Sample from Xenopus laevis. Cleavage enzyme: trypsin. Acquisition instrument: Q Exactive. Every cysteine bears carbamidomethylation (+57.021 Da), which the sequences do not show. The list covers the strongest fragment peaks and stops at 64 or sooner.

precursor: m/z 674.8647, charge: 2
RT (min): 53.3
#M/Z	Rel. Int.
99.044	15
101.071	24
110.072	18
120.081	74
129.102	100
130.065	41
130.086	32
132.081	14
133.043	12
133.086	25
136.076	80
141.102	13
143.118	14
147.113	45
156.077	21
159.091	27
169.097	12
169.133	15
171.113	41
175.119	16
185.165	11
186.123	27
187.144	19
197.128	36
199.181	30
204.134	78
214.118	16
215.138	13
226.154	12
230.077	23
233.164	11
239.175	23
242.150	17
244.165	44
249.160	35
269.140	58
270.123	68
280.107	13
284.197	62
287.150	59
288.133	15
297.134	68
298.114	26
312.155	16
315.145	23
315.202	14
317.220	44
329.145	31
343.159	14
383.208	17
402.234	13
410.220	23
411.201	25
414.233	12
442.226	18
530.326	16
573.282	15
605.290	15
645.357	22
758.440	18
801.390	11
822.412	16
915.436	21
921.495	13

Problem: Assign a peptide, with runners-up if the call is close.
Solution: QWIYLDNVIGK
How sure: almost certain

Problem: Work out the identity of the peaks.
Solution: 147.11 (y1); 204.13 (y2); 317.22 (y3); 530.33 (y5); 645.36 (y6); 758.44 (y7); 921.50 (y8); 315.15 (b2); 129.10 (y1-18); 130.09 (y1-17); 186.12 (y2-18); 297.13 (b2-18); 410.22 (b3-18); 411.20 (b3-17); 573.28 (b4-18); 801.39 (b6-18); 915.44 (b7-18); 101.07 (a1); 287.15 (a2); 329.15 (internal DNV); 343.16 (internal LDN); 442.23 (internal LDNV); 136.08 (imm Y); 159.09 (imm W)

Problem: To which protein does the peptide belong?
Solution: tRNA (adenine(58)-N(1))-methyltransferase non-catalytic subunit TRM6 (trmt6.L, Q32NK4), residues 42 to 52; number of other genes with the same peptide: 1.

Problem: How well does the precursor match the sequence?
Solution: With a calculated m/z of 674.8666, the error comes to -2.8 ppm.

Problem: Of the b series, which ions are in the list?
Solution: b2.